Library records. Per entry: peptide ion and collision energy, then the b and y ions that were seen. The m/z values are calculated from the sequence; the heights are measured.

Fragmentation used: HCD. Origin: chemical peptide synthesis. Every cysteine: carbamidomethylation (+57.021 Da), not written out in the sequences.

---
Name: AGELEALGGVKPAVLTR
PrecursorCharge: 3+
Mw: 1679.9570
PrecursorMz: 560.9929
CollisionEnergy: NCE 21
moz: [129.07, 175.12, 258.11, 328.71, 371.19, 392.76, 442.29, 470.80, 488.32, 499.31, 500.24, 513.28, 555.85, 559.36, 561.81, 571.27, 591.37, 655.89, 656.41, 684.36, 712.44, 741.38, 753.93, 776.96, 798.40, 805.47, 897.47, 1025.56]
height: [15, 1, 29, 19, 15, 4, 1, 5, 1, 31, 7, 5, 18, 1, 13, 5, 51, 100, 80, 7, 83, 1, 9, 24, 1, 29, 7, 3]
ion: ["b2", "y1", "b3", "y6++", "b4", "y7++", "y8++", "y9++", "y4", "y10++", "b5", "b11++", "y11++", "y5", "b12++", "b6", "y12++", "y13++", "y6", "b7", "y14++", "b8", "b16++", "y15++", "b9", "y16++", "b10", "b11"]

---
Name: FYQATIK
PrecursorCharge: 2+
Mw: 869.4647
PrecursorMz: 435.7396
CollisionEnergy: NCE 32
moz: [147.11, 260.20, 311.14, 361.24, 362.21, 432.28, 439.20, 510.23, 560.34, 723.40]
height: [55, 33, 13, 41, 4, 52, 5, 2, 100, 83]
ion: ["y1", "y2", "b2", "y3", "y6++", "y4", "b3", "b4", "y5", "y6"]

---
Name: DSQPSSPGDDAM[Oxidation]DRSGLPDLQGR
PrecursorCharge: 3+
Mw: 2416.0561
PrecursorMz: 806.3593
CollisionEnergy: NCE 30
moz: [203.07, 331.12, 343.19, 473.28, 685.36, 716.35, 773.87, 831.38, 859.89, 908.42, 942.50, 951.93, 995.45, 1043.98]
height: [12, 10, 3, 21, 11, 38, 16, 3, 12, 80, 3, 22, 25, 100]
ion: ["b2", "b3", "y6++", "y4", "y6", "y13++", "y14++", "y15++", "y16++", "y17++", "y9", "y18++", "y19++", "y20++"]

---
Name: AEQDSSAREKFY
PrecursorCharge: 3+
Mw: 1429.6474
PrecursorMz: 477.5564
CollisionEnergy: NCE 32
moz: [182.08, 201.09, 329.15, 329.15, 407.22, 450.73, 457.24, 494.25, 551.76, 551.76, 615.79, 680.31, 742.39, 813.43, 900.46, 987.49, 1102.51, 1102.52]
height: [100, 86, 89, 89, 16, 31, 10, 73, 96, 96, 47, 14, 11, 21, 37, 57, 32, 32]
ion: ["y1", "b2", "b3", "y2", "y6++", "y7++", "y3", "y8++", "b10++", "y9++", "y10++", "y11++", "y5", "y6", "y7", "y8", "b10", "y9"]

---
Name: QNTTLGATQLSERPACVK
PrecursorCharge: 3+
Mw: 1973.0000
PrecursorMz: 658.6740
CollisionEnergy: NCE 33
moz: [147.11, 243.11, 246.18, 344.16, 406.21, 473.74, 477.25, 530.28, 574.30, 594.31, 644.84, 680.36, 700.86, 708.87, 730.40, 765.41, 815.93, 859.45, 866.46, 923.48, 946.48, 1059.56, 1187.62, 1288.67, 1359.70, 1416.73]
height: [18, 10, 6, 5, 5, 5, 2, 5, 14, 9, 27, 14, 2, 100, 9, 32, 13, 6, 14, 1, 37, 23, 9, 8, 2, 7]
ion: ["y1", "b2", "y2", "b3", "y3", "y8++", "y4", "y9++", "y5", "y10++", "y11++", "y12++", "b13++", "y13++", "y6", "y14++", "y15++", "y7", "y16++", "y17++", "y8", "y9", "y10", "y11", "y12", "y13"]